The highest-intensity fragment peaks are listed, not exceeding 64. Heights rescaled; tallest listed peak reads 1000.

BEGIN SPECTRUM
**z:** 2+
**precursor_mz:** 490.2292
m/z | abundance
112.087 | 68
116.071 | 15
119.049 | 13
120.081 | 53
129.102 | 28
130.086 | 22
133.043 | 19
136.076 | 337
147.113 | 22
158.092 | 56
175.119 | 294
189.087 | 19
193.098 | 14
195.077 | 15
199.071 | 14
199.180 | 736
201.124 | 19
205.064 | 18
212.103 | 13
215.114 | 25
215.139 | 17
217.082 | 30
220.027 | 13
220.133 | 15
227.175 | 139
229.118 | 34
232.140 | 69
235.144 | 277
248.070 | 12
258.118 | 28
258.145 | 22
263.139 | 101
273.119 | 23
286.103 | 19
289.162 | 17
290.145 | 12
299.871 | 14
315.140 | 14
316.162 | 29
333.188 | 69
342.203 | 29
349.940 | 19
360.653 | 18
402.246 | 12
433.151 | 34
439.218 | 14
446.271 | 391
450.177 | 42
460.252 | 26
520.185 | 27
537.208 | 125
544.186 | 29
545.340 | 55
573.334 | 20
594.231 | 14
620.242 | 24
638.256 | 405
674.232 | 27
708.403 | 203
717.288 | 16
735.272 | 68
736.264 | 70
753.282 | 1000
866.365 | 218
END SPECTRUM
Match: LLDTSC(+57.02)DR
Probability correct: 0.99
Formula: C38H66N12O16S; Explained intensity: 61%; Taxon: Synechococcus elongatus; Neutral mass: 978.444 Da; Order not shown by the fragments: none
Peak assignments:
| m/z | ion |
|---|---|
| 753.282 | y6 |
| 199.180 | a2 |
| 638.256 | y5 |
| 175.119 | y1 |
| 866.365 | y7 |
| 227.175 | b2 |
| 537.208 | y4 |
| 112.087 | immonium R-NH3 |
| 735.272 | y6-H2O |
| 158.092 | y1-NH3 |
| 450.177 | y3 |
| 433.151 | y3-NH3 |
| 229.118 | int(LD) |
| 217.082 | int(DT) |
| 342.203 | b3 |
| 520.185 | y4-NH3 |
| 620.242 | y5-H2O |
| 273.119 | y2-NH3 |
| 201.124 | int(LD-CO) |
| 133.043 | immonium C(cam) |
| 189.087 | int(TS) |
| 199.071 | int(DT-H2O) |
| 248.070 | int(SC(+57.02)) |
| 290.145 | y2 |

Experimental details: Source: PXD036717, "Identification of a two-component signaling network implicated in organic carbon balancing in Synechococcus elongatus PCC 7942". The sample comes from Synechococcus elongatus PCC 7942 = FACHB-805. The sample: strain: PCC 7942; material: cells; genotype: sucrose export strain (CscB-SPS); extract: streptavidin-enriched biotinylated proteins; comparison: ManS-APEX2 bait versus parent strain without fusion. The proteins underwent trypsin digestion. The instrument in this experiment was Q Exactive. Fragments with a clear isotope pattern were recalculated as singly charged ions.